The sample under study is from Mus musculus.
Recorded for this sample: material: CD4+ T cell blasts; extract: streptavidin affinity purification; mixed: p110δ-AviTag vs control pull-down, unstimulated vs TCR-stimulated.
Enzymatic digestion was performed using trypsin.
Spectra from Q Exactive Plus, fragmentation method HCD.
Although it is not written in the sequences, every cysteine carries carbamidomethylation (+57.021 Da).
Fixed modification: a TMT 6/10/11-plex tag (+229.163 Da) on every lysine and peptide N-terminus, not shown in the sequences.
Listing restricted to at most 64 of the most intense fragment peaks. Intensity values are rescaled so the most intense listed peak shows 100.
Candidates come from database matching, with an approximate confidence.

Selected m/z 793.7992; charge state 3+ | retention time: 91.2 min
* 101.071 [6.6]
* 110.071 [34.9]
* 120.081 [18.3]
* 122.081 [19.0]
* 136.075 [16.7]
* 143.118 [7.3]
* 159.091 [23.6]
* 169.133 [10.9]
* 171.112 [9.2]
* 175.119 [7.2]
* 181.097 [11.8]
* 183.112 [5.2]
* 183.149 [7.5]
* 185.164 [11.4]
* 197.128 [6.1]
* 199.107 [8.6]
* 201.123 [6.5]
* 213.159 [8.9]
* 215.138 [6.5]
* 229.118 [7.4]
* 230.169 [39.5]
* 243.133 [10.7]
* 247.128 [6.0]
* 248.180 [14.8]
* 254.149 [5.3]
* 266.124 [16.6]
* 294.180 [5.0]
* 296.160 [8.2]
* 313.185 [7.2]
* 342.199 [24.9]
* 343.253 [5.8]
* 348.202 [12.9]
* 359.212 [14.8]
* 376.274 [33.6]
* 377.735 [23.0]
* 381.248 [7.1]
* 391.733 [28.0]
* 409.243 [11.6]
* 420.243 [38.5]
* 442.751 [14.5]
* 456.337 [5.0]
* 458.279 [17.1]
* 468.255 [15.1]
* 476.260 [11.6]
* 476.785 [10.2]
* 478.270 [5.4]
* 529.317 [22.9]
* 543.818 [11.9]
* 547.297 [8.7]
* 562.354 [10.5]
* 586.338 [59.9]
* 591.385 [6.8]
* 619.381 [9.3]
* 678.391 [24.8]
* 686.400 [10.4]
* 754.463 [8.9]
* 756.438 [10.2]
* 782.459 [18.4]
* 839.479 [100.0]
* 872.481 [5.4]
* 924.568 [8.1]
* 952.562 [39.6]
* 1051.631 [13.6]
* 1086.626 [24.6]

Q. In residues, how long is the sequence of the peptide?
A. Peptide length = 21 residues.

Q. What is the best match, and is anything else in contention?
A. EVAGPVGLVLEPPTLPLHQAL
Estimated probability: 99%

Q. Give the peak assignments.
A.
839.479  b7
586.338  b4
952.562  b8
230.169  intact tag
110.071  immonium H
342.199  internal-VLE
678.391  y6
1086.626  y10
529.317  b3
782.459  b6
458.279  b2
468.255  y4
359.212  b1
1051.631  b9
348.202  internal-PLH
543.818  y10^2
476.260  internal-PLHQ
409.243  internal-PPTL
619.381  internal-PPTLPL
754.463  a6
547.297  internal-PLHQA
296.160  internal-PPT
924.568  a8
313.185  y3-H2O
101.071  immonium Q
254.149  internal-GPV

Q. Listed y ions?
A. y4, y6 and y10.